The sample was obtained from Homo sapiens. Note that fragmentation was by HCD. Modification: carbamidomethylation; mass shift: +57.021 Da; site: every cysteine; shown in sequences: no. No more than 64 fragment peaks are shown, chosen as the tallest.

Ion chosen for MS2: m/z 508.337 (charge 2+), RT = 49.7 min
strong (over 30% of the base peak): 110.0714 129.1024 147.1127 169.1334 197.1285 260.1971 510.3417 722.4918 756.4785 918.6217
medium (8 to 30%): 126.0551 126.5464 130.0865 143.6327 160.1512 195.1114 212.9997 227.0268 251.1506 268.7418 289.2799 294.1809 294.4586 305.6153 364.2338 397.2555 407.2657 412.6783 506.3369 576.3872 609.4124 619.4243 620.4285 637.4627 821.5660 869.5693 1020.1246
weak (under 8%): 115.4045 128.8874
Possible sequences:
  PPVLVLHLK (99%)
Modifications: none
Elemental formula: C50H86N12O10
Share of listed intensity explained: 79%
Protein's organism: Homo sapiens
Neutral mass: 1014.659 Da
Residues whose order the peaks leave open: none
Peak annotations:
mz,ion
110.0714,immonium H
129.1024,y1-H2O
130.0865,y1-NH3
147.1127,y1
169.1334,internal PV-CO
195.1114,b2
197.1285,internal PV
251.1506,internal LH
260.1971,y2
294.1809,b3
364.2338,internal LHL
397.2555,y3
407.2657,b4
506.3369,b5
510.3417,y4
609.4124,y5
619.4243,b6
722.4918,y6
756.4785,b7
821.5660,y7
869.5693,b8
918.6217,y8